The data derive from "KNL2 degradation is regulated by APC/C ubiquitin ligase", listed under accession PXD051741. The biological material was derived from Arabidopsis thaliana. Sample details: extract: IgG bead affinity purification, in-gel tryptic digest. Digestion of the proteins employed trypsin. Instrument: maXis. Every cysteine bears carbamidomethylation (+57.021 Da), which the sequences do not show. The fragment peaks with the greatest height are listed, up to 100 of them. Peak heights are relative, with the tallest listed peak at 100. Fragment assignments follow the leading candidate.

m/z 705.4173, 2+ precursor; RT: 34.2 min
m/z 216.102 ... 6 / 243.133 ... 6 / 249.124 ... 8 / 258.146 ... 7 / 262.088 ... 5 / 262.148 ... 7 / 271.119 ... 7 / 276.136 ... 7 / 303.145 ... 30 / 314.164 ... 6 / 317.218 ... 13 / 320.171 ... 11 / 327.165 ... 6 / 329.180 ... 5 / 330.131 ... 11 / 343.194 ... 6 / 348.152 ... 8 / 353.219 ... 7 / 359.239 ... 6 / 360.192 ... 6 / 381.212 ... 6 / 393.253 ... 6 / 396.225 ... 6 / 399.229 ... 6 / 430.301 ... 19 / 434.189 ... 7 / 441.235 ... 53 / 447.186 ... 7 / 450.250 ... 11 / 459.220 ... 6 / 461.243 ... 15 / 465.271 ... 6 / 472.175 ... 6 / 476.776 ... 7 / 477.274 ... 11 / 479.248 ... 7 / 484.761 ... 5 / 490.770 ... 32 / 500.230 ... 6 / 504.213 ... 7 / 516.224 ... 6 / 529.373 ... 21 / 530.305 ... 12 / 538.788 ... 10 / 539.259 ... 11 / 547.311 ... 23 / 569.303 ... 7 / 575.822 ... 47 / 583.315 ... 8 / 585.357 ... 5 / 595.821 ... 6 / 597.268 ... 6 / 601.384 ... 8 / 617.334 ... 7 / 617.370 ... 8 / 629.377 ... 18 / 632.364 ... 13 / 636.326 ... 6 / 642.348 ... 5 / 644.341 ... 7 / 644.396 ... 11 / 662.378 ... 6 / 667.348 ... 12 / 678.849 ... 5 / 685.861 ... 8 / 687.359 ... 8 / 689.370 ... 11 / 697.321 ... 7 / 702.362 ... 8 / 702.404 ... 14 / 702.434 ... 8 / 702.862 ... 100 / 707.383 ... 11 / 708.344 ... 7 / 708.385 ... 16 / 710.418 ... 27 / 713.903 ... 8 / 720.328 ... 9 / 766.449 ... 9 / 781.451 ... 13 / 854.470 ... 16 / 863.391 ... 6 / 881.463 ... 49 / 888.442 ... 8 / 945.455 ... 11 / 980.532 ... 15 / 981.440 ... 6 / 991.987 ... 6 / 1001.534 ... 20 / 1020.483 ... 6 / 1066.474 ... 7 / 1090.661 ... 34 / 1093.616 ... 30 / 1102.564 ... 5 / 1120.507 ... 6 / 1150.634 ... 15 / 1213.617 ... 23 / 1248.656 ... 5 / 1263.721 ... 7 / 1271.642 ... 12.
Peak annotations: 317.22: y3 | 430.30: y4 | 529.37: y5 | 644.40: y6 | 781.45: y7 | 1090.66: y10 | 320.17: b2 | 530.31: b4 | 629.38: b5 | 881.46: b7 | 441.24: b7++ | 980.53: b8 | 490.77: b8++ | 1093.62: b9 | 547.31: b9++ | 1150.63: b10 | 575.82: b10++ | 1263.72: b11 | 632.36: b11++ | 303.15: b2-NH3 | 601.38: a5
Top hit: YRPLVHDVLGLK
ID confidence: 99%
Theoretical neutral mass: 1408.8191 Da; Precursor mass error: +0.7 ppm; Backbone bonds with an ion: 9 of 11; Observed mass: 1408.820 Da; Order not fixed by the main ion series: Y1-R2, P3-L4